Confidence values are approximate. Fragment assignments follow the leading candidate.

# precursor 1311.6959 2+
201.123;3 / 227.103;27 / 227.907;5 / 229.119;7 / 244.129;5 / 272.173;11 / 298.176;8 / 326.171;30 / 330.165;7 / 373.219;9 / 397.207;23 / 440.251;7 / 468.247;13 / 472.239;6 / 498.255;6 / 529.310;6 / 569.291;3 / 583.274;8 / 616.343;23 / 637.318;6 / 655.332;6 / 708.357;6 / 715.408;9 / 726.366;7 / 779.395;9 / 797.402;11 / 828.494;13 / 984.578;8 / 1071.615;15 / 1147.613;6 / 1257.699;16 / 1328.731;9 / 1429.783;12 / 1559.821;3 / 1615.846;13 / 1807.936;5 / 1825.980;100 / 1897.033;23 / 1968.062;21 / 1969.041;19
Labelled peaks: y2 (272.173), y3 (373.219), y5 (529.310), y6 (616.343), y7 (715.408), y8 (828.494), y10 (984.578), y11 (1071.615), y12 (1257.699), y13 (1328.731), y14 (1429.783), y16 (1615.846), y18 (1825.980), y19 (1897.033), y20 (1968.062), b2 (229.119), b3 (330.165), b6 (655.332), b7 (726.366), b8 (797.402), b6-H2O (637.318), b7-H2O (708.357), b8-H2O (779.395), a2 (201.123), internal PE (227.103), internal SGV (244.129), internal VTP (298.176), internal PEV (326.171), internal PEVA (397.207), internal PEVAA (468.247), internal PLGET (498.255), internal PLGETA (569.291)
Candidate peptides:
1) DLTPEVAAPLGETAWSGVLVSGVTPR (confidence 99%)
Formula: C117H188N30O38
Intensity explained: 89%
Backbone bonds with an ion: 17 of 25
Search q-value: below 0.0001

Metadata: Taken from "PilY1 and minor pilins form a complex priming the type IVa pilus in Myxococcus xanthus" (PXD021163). organism=Myxococcus xanthus DK 1622. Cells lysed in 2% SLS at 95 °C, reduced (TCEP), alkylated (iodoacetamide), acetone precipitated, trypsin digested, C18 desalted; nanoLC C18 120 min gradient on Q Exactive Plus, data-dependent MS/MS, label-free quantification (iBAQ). Sample conditions: strain: DK1622 derivative. Digestion of the proteins employed trypsin.